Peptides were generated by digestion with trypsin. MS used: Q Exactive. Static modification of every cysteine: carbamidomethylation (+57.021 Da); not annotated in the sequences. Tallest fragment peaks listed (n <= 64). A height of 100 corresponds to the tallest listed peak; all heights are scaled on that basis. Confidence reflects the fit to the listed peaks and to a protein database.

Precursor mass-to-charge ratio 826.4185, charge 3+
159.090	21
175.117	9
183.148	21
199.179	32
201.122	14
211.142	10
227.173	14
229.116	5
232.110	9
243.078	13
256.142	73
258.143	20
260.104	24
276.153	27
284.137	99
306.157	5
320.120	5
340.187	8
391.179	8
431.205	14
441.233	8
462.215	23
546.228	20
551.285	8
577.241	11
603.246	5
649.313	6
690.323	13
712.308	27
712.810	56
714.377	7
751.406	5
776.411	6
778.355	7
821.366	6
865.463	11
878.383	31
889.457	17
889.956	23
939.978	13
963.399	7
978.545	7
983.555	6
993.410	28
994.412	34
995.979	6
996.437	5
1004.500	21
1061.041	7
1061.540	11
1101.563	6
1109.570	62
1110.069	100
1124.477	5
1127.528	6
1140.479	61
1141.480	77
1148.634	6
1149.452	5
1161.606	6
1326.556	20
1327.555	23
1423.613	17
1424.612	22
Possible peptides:
#1 VCPIETPEGPNIGLINSLASFAR with a sodium ion in place of a proton (+21.982 Da); the site is not settled (highly likely)
Measured neutral mass: 2476.234 Da
Peak annotations: 175.117 [y1], 232.110 [a2], 260.104 [b2], 276.153 [y5^2], 551.285 [y5], 751.406 [y7], 889.457 [y17^2], 889.956 [y17^2 13C], 939.978 [y18^2], 995.979 [y19-NH3^2], 1004.500 [y19^2], 1061.041 [y20^2], 1061.540 [y20^2 13C], 1109.570 [y21^2], 1110.069 [y21^2 13C], 1148.634 [y11]